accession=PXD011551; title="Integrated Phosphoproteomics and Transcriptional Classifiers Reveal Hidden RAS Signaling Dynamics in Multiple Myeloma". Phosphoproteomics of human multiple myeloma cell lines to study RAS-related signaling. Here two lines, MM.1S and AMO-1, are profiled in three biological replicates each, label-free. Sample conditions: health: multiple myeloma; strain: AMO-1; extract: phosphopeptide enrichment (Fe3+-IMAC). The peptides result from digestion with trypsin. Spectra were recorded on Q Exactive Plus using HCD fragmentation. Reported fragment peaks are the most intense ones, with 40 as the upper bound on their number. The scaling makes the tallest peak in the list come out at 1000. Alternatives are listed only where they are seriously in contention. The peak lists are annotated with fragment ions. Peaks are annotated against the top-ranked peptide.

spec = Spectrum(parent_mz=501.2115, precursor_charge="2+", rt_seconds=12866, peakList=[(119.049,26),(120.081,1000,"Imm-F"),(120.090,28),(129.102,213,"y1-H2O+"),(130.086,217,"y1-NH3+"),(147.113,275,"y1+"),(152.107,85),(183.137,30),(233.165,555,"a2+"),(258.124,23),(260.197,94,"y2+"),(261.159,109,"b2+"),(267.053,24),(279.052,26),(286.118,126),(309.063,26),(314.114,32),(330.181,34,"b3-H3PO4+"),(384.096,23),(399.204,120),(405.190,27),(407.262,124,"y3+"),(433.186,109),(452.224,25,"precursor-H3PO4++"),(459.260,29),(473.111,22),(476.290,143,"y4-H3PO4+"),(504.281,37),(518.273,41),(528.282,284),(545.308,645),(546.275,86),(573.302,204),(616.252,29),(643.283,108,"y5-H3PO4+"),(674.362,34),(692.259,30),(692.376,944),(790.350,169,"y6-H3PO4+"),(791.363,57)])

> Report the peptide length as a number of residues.
Its length is 7 residues.

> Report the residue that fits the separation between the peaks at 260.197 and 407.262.
The residue matching the gap of 147.065 is phenylalanine (F), residue mass 147.068.

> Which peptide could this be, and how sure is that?
LFS(ph)S(ph)FLK
ID confidence: high, 99%

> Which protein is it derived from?
Protein 4.1 (EPB41, P11171), residues 82 to 88.

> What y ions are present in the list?
y1, y2 and y3.

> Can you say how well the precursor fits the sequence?
The error is +1.2 ppm relative to the theoretical m/z of 501.2109.

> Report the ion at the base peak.
m/z 120.081 is labelled Imm-F, which refers to the immonium ion of phenylalanine.